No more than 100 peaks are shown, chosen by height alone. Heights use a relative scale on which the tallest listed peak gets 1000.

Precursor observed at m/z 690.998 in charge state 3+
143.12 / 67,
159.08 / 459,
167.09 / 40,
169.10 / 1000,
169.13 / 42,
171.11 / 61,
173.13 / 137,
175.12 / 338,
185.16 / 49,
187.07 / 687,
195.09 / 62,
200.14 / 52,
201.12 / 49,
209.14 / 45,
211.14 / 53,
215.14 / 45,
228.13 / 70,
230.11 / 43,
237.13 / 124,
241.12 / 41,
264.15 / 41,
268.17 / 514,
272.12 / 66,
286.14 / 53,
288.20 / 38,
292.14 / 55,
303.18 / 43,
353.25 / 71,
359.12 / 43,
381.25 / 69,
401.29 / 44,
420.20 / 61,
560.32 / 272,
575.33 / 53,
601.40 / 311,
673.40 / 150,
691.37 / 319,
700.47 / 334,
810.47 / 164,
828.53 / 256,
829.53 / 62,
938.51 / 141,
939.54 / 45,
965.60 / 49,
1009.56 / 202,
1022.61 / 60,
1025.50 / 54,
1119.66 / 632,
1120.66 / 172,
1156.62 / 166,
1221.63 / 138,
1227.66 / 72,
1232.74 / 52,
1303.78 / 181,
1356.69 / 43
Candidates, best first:
1. DAVGDADAEAFAQHLGSIQR (99%)
Monoisotopic mass: 2069.9766 Da; Intensity explained: 35%; Measured neutral mass: 2069.972 Da; Residues whose order the peaks leave open: D1-A2, G4-A8, G16-I18
Annotation: 175.12 (y1 +R), 303.18 (y2 +Q), 560.32 (y5 +GSI), 673.40 (y6 +L), 810.47 (y7 +H), 938.51 (y8 +Q), 1009.56 (y9 +A), 1156.62 (y10 +F), 1227.66 (y11 +A), 1356.69 (y12 +E), 187.07 (b2 +DA), 286.14 (b3 +V), 159.08 (a2), 228.13 (int AVG), 272.12 (int VGD), 359.12 (int GDAD)

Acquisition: Sample species: Microbacterium sp. Sample details: strain: HG3. Digestion: trypsin. Source instrument: Q Exactive HF.